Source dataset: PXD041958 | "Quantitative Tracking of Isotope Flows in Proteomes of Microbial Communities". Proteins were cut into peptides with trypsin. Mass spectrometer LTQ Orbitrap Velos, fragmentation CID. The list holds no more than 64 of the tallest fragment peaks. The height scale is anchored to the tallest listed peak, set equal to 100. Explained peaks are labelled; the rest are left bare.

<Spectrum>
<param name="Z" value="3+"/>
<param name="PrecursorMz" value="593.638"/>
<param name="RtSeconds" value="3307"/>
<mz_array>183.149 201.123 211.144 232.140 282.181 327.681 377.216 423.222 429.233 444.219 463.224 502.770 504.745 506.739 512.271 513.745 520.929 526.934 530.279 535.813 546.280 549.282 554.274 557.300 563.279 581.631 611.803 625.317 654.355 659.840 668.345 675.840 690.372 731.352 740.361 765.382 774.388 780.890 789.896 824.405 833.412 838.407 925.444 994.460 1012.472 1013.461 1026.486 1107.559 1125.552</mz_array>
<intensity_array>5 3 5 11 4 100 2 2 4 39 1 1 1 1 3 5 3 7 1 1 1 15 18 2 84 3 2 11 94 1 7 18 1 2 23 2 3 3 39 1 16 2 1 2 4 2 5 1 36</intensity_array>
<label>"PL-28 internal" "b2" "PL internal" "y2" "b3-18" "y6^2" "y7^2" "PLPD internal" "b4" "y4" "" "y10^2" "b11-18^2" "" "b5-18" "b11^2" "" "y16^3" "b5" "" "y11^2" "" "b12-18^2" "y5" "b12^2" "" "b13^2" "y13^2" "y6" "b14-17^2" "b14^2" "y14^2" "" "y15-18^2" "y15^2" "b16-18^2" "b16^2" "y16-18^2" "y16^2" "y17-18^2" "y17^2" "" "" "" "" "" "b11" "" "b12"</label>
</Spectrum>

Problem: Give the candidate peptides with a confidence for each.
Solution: ISVQ[+0.9840]TGTSHGGVPLPDGR, probability 99%